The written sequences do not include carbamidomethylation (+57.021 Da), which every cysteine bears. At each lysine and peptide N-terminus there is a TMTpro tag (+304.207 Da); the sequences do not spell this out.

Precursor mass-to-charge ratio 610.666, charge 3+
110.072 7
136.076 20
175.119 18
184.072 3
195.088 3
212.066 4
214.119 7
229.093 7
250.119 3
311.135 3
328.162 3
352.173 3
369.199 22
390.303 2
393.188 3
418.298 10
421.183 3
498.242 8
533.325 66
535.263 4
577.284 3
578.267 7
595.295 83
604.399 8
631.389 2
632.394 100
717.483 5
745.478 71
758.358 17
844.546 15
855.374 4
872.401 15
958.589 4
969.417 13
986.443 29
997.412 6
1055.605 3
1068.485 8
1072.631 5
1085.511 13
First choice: IDVIVNNYPEGHR
Assignment confidence: firm
Elemental formula: C75[13C]7H129N21[15N]2O24
Bond coverage: 11 of 12
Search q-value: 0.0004
Source protein: NADH dehydrogenase [ubiquinone] flavoprotein 2, mitochondrial isoform X1 (LOC103066080, A0A9F2WDI3)
Organism: Python bivittatus
Ions assigned:
ion	m/z
Imm-H	110.07
Imm-Y	136.08
y1	175.12
internal GH	195.09
internal VN	214.12
internal NN	229.09
internal VNN	328.16
y3-NH3	352.17
y3	369.20
a1	390.30
b1	418.30
internal PEGH	421.18
y4	498.24
b2	533.33
y5-H2O	577.28
y5-NH3	578.27
y5	595.30
a3	604.40
b3	632.39
a4	717.48
b4	745.48
y6	758.36
b5	844.55
y7-NH3	855.37
y7	872.40
b6	958.59
y8-NH3	969.42
y8	986.44
b7-NH3	1055.61
y9-NH3	1068.49
b7	1072.63
y9	1085.51

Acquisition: The sample material stems from Python bivittatus. Conditions of this sample: material: heart ventricle tissue; mixed: pooled feeding timepoints (TMT multiplex). The digest was prepared with trypsin. Instrument = Q Exactive HF-X. Fragment m/z values are singly charged equivalents where a charge could be assigned, and as recorded otherwise.